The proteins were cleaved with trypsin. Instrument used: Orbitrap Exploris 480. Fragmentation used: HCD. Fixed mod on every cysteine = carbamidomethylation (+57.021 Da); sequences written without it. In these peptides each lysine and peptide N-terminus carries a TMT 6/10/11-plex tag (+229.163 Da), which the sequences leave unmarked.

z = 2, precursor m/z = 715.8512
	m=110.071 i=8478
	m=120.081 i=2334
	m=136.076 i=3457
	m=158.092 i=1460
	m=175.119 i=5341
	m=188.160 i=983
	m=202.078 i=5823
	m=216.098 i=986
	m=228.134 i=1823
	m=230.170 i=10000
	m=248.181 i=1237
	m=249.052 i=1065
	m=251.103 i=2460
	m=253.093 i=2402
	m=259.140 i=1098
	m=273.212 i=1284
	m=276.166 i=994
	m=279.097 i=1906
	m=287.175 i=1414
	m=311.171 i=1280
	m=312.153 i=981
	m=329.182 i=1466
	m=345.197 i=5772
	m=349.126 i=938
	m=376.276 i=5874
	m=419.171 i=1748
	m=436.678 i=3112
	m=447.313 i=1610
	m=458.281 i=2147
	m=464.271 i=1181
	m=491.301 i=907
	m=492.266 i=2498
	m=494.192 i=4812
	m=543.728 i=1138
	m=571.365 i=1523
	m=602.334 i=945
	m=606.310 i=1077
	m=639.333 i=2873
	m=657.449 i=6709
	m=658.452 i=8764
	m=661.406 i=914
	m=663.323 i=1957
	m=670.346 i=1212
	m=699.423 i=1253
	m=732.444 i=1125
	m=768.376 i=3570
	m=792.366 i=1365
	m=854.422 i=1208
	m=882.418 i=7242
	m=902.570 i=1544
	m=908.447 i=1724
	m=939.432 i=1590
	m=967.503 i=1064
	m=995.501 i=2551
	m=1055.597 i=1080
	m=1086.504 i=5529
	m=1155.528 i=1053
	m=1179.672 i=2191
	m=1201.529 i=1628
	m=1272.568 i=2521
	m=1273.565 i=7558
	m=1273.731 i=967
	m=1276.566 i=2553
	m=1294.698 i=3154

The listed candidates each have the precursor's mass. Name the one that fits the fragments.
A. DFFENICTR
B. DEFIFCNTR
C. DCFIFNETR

Option A, DFFENICTR. b and y ions matched in the spectrum: 13 for A, 5 for B and 5 for C.

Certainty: 99%
Assignments:
Imm-F: 120.081
y1-NH3+: 158.092
y1+: 175.119
whole tag: 230.170
y2-NH3+: 259.140
y2+: 276.166
b1+: 345.197
y3-NH3+: 419.171
a2+: 464.271
b2+: 492.266
b3+: 639.333
y5+: 663.323
b4+: 768.376
y6+: 792.366
a5+: 854.422
b5+: 882.418
y7+: 939.432
a6+: 967.503
b6+: 995.501
y8+: 1086.504
b7+: 1155.528